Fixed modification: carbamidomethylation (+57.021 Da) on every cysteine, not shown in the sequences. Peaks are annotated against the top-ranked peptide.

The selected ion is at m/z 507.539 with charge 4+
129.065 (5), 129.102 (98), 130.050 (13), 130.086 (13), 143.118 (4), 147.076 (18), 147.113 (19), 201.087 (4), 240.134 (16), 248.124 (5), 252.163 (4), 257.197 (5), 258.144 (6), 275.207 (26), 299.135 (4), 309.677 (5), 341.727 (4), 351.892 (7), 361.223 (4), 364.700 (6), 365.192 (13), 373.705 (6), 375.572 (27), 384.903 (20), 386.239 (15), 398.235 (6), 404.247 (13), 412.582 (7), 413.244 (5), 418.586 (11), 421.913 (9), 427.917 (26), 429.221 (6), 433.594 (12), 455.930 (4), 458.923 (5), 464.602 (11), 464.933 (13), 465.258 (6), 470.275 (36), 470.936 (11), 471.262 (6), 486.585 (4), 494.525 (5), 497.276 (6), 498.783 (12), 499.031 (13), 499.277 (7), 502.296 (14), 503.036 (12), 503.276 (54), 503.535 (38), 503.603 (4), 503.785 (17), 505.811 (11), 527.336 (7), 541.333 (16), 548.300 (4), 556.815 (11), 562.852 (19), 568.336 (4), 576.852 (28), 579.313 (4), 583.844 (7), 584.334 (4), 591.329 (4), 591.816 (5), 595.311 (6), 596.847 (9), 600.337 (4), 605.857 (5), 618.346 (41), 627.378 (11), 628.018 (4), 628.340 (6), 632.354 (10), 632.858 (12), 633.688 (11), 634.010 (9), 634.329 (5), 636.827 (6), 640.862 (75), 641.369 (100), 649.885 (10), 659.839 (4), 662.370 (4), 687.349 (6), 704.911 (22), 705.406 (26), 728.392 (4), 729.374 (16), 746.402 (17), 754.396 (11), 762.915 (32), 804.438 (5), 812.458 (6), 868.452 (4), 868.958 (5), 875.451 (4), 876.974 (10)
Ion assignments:
| m/z | ion |
|---|---|
| 147.113 | y1 +K |
| 275.207 | y2 +K |
| 404.247 | y3 +E |
| 252.163 | y4^2 +V |
| 618.346 | y5 +D |
| 309.677 | y5^2 |
| 746.402 | y6 +Q |
| 373.705 | y6^2 |
| 875.451 | y7 +E |
| 341.727 | b6^2 |
| 505.811 | b9^2 +AKE |
| 541.333 | b10^2 +A |
| 361.223 | b10^3 |
| 576.852 | b11^2 +A |
| 384.903 | b11^3 |
| 641.369 | b12^2 +E |
| 427.917 | b12^3 |
| 705.406 | b13^2 +Q |
| 762.915 | b14^2 +D |
| 812.458 | b15^2 +V |
| 876.974 | b16^2 +E |
| 129.102 | y1-H2O |
| 130.086 | y1-NH3 |
| 257.197 | y2-H2O |
| 386.239 | y3-H2O |
| 600.337 | y5-H2O |
| 728.392 | y6-H2O |
| 729.374 | y6-NH3 |
| 364.700 | y6-H2O^2 |
| 365.192 | y6-NH3^2 |
| 429.221 | y7-H2O^2 |
| 568.336 | b11-NH3^2 |
| 632.858 | b12-NH3^2 |
| 754.396 | b14-NH3^2 |
| 868.452 | b16-NH3^2 |
| 143.118 | a2 |
| 503.036 | precursor-H2O^4 |
| 503.276 | precursor-NH3^4 |
| 201.087 | internal EA |
| 240.134 | internal KE-H2O |
| 258.144 | internal KE |
| 868.958 | b16-NH3^2 isotope |
Peptide call: GIRAKRAKEAAEQDVEKK (secure, 99%)
Mods: none; Molecular formula: C85H151N29O28; Intensity explained: 54%; Cleavages seen: 10 of 17; Species: Homo sapiens; Neutral mass: 2026.127 Da; Peptide ends: one end was not made by the enzyme

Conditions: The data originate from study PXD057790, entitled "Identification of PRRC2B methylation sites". Species of origin: Homo sapiens. Conditions of this sample: strain: HEK 293T; extract: chymotrypsin digest. Peptides were generated by digestion with chymotrypsin. Tandem mass spectra were obtained on Q Exactive by means of HCD fragmentation.